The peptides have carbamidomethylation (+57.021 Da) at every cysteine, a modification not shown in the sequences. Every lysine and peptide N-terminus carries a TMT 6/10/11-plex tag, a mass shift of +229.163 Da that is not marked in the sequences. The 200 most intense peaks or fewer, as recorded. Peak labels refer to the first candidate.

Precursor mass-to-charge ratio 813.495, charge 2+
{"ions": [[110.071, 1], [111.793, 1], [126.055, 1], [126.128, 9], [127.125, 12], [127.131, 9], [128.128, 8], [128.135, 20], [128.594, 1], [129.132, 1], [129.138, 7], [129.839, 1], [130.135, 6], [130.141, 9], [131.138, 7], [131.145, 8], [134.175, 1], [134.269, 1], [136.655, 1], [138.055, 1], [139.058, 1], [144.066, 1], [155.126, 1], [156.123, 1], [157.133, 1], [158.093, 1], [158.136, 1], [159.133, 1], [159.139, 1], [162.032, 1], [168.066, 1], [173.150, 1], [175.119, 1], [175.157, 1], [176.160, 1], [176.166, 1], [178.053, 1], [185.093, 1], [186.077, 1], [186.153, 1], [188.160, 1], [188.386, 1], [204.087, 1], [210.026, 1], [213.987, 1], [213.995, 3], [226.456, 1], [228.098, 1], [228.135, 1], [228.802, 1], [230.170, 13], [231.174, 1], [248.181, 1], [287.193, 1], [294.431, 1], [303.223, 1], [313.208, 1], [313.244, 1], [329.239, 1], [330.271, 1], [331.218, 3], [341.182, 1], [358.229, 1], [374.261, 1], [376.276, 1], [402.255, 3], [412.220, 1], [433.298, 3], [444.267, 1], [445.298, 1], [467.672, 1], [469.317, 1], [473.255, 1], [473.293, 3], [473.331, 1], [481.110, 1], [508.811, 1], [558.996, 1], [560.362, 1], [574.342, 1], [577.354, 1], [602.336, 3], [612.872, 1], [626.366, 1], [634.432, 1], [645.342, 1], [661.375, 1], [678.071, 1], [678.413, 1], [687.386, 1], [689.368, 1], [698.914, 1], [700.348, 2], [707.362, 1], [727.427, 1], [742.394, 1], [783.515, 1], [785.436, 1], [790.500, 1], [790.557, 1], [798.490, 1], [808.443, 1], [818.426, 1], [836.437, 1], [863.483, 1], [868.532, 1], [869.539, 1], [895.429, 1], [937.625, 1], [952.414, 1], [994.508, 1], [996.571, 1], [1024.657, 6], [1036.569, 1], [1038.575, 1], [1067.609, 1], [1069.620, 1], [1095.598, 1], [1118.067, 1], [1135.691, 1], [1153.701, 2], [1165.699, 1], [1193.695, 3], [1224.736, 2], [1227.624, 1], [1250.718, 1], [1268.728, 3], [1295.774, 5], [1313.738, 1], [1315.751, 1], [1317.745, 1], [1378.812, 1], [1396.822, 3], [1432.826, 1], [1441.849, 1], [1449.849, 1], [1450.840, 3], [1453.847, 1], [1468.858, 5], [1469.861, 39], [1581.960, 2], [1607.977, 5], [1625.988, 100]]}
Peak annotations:
- 126.128: reporter
- 127.125: reporter
- 127.131: reporter
- 128.128: reporter
- 128.135: reporter
- 129.132: reporter
- 129.138: reporter
- 130.135: reporter
- 130.141: reporter
- 131.138: reporter
- 131.145: reporter
- 230.170: cleaved tag
- 231.174: cleaved tag 13C
- 303.223: a(1)+
- 331.218: b(1)+
- 374.261: a(2)+
- 376.276: y(1)+
- 402.255: b(2)+
- 433.298: y(2)+
- 445.298: a(3)+
- 469.317: y(4)++
- 473.293: b(3)+
- 574.342: a(4)+
- 577.354: y(6)++
- 602.336: b(4)+
- 612.872: y(7)++
- 661.375: a(5)+
- 689.368: b(5)+
- 790.557: y(3)+
- 808.443: a(6)+
- 818.426: b(6)-H2O+
- 836.437: b(6)+
- 937.625: y(4)+
- 1024.657: y(5)+
- 1135.691: y(6)-H2O+
- 1153.701: y(6)+
- 1165.699: a(7)+
- 1193.695: b(7)+
- 1224.736: y(7)+
- 1250.718: b(8)+
- 1295.774: y(8)+
- 1625.988: prec+
Candidates, best first:
1. TAAESFKGK, 0.99
Modified residues: only the fixed ones
Formula: C65[13C]12H127N14[15N]3O20
Calculated mass: 1624.9757 Da
Backbone bonds with an ion: 8 of 8
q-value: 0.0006
Observed mass: 1624.975 Da

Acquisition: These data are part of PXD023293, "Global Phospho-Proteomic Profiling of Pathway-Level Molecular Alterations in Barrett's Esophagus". The biological source of the sample is Homo sapiens. Experimental condition: material: esophageal biopsy; multiplexed: Barrett's esophagus, paired adjacent normal and non-Barrett's control biopsies. The digesting enzyme was trypsin. The data come from Q Exactive HF-X. Fragment peaks have been charge-reduced to 1+ wherever their charge could be determined.